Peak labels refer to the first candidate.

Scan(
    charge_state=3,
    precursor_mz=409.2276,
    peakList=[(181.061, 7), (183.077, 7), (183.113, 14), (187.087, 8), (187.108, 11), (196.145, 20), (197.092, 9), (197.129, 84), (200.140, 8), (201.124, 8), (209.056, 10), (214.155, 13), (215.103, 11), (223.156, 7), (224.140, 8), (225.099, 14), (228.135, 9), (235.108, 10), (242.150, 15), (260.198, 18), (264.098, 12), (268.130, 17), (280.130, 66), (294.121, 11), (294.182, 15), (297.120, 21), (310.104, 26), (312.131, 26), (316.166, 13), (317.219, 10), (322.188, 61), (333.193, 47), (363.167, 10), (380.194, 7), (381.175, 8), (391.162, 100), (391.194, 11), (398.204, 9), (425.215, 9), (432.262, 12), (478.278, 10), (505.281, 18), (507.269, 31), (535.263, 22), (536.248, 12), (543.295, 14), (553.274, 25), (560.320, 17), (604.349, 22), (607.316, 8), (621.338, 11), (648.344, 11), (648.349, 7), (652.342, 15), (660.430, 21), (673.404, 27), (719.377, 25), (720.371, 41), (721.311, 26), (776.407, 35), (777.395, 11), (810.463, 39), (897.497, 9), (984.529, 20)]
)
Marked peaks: 333.193 y2 +WK; 432.262 y3 +V; 560.320 y4 +Q; 673.404 y5 +I; 810.463 y6 +H; 897.497 y7 +S; 984.529 y8 +S; 242.150 b2 +QI; 553.274 b5 +SSH; 316.166 y2-17; 543.295 y4-17; 224.140 b2-18; 398.204 b4-18; 535.263 b5-18; 536.248 b5-17; 648.344 b6-18; 776.407 b7-18; 777.395 b7-17; 214.155 a2; 294.121 internal SSH-18; 312.131 internal SSH; 425.215 internal ISSH; 478.278 internal HIQV
Best match: QISSHIQVWK
Certainty: near certain
Molecular formula: C56H88N16O15 | Calculated mass: 1224.6615 Da | Bonds covered: 7 of 9 | Protein match: Ty transcription activator TEC1 (TEC1, P18412) | Residues: 184-193 | Taxon: Saccharomyces cerevisiae | Precursor neutral mass: 1224.661 Da

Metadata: The origin of the sample is Saccharomyces cerevisiae. The sample: material: affinity pull-down eluate. Protein digestion was performed with trypsin. Spectrometer: Orbitrap Fusion Lumos. Peaks come from MaxQuant's processed lists, in which most multiply charged fragments are given as 1+.